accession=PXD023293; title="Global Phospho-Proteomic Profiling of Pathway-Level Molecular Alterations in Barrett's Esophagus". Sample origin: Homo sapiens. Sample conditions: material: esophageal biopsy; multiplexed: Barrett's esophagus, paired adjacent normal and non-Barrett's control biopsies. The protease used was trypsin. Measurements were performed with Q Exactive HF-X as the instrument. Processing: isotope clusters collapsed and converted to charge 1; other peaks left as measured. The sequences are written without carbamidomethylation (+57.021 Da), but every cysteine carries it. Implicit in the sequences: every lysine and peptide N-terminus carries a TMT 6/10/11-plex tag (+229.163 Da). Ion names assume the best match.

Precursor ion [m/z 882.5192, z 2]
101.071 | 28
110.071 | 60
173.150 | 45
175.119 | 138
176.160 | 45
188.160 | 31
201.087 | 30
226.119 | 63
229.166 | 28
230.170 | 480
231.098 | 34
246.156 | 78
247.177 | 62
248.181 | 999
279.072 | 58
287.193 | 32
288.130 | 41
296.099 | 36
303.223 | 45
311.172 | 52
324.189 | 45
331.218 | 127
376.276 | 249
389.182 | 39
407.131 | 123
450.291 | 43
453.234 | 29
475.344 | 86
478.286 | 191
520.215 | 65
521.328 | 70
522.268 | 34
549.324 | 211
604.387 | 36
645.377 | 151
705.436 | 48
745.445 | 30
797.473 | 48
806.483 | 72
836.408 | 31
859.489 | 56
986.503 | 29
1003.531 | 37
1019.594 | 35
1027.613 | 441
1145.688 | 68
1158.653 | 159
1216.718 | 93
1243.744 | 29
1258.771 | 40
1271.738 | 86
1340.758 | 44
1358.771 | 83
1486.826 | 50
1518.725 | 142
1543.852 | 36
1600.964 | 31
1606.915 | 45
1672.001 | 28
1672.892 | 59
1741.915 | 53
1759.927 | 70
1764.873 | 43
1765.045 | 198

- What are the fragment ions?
  376.276 = y1 +K | 475.344 = y2 +V | 604.387 = y3 +E | 705.436 = y4 +T | 806.483 = y5 +T | 1019.594 = y7 +NV | 331.218 = b1 +T | 478.286 = b2 +F | 549.324 = b3 +A | 745.445 = b5 +PV | 859.489 = b6 +N | 303.223 = a1 | 450.291 = a2 | 521.328 = a3 | 311.172 = int(PVN) | 230.170 = tag ion

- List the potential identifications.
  {"TFAPVNVTTEVK": "99%"}

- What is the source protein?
  Elongation factor 1-alpha 1 (EEF1A1, P68104), residues 279 to 290 (not unique: other genes encoding it, 1).